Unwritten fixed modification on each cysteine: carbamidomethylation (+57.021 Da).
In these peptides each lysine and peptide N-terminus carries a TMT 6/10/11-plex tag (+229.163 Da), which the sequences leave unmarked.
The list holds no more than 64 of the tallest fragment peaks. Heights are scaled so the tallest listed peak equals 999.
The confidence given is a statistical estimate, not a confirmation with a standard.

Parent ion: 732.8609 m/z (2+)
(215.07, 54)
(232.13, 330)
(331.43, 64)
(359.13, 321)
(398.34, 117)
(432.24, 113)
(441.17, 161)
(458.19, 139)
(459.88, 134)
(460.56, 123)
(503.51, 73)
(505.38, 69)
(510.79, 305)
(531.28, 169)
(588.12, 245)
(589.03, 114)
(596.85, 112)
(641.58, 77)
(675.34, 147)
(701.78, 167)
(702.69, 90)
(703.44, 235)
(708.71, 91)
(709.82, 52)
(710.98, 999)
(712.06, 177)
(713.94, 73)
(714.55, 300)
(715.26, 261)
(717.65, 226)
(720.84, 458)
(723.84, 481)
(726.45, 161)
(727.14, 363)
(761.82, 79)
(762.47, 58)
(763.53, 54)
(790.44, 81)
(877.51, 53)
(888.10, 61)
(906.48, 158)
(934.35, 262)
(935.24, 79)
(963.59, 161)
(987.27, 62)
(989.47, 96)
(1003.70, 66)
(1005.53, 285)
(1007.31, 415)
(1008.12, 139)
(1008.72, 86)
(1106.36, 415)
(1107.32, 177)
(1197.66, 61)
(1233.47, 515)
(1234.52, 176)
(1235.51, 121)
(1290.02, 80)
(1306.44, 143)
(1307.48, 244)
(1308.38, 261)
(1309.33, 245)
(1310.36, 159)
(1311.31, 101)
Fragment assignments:
* 215.07 = y2-17
* 232.13 = y2
* 359.13 = b1
* 432.24 = a2
* 441.17 = y4-17
* 458.19 = y4
* 531.28 = b3
* 588.12 = b4
* 589.03 = b4 13C
* 675.34 = b5
* 703.44 = y7
* 723.84 = precursor-18(2+)
* 762.47 = b6
* 790.44 = y8
* 877.51 = y9
* 906.48 = b8
* 934.35 = y10
* 935.24 = y10 13C
* 987.27 = y11-18
* 989.47 = b9-18
* 1005.53 = y11
* 1007.31 = b9
* 1008.12 = b9 13C
* 1106.36 = y12
* 1107.32 = y12 13C
* 1233.47 = b11
* 1234.52 = b11 13C
Putative peptide: ETAGSSGSTPEGR [0.99]
Modified residues: only the fixed ones | Chemical formula: C55[13C]4H98N17[15N]O25 | Monoisotopic mass: 1463.7055 Da | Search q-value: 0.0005 | Protein: Spermatogenesis-defective protein 39 homolog (Vipas39, Q8BGQ1) | Residues: 73-85 | Observed mass: 1463.707 Da

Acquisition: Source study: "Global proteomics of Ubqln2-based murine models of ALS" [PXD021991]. The study covers Homo sapiens and Mus musculus. Conditions of this sample: material: hippocampus; tmt channels: Ubqln2 knockout and wild type littermates mixed; method: TMT10-plex SPS-MS3, Orbitrap Fusion; fraction: 4. Protease for the digest: trypsin. Fragmentation method: CID. Fragment m/z values are accurate only to about 0.5.